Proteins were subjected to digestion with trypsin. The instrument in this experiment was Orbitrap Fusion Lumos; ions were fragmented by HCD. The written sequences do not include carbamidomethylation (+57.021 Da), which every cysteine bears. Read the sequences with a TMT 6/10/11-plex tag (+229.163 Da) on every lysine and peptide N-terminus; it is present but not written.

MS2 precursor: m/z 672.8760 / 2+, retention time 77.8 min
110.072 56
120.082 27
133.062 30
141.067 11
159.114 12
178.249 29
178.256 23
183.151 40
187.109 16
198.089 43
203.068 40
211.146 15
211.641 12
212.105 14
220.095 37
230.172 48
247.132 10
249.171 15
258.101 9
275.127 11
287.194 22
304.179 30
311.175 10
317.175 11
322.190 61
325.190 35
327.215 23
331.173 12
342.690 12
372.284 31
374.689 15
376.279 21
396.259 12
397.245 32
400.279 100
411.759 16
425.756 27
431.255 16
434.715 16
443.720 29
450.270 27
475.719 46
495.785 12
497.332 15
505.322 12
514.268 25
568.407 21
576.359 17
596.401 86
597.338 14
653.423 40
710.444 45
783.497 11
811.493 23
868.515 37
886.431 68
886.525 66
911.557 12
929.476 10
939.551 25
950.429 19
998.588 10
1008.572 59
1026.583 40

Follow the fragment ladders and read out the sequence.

The neutral mass of the precursor (m/z 672.8760, 2+) is 1343.737 Da.

Starting from a proton (1.007), the b series reads from the N-terminus:
b1 287.194: +286.187 = G with the terminal +229.16
b2 400.279: +113.085 = L/I
b3 497.332: +97.053 = P
b4 596.401: +99.069 = V
b5 653.423: +57.022 = G
b6 710.444: +57.021 = G
b7 811.493: +101.049 = T
b8 868.515: +57.022 = G
b9 939.551: +71.036 = A
b10 1026.583: +87.032 = S
The gap from the last b ion to the whole peptide (MH+, less water) is 300.15, which corresponds to an unresolved gap

Result: GLPVGGTGAS[300.15 Da], incomplete where a mass is shown. I and L are not distinguished.

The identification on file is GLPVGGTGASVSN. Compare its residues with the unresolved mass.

300.15: VSN, 300.143 by calculation
The whole peptide comes to 1343.725 Da, against 1343.737 measured.

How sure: 99%
Interpreted peaks:
133.062,y1
220.095,y2
287.194,b1
400.279,b2
497.332,b3
596.401,b4
653.423,b5
710.444,b6
811.493,b7
868.515,b8
939.551,b9
1026.583,b10
203.068,y2-NH3
1008.572,b10-H2O
372.284,a2
568.407,a4
783.497,a7
911.557,a9
998.588,a10
311.175,internal-PVGG
230.172,intact tag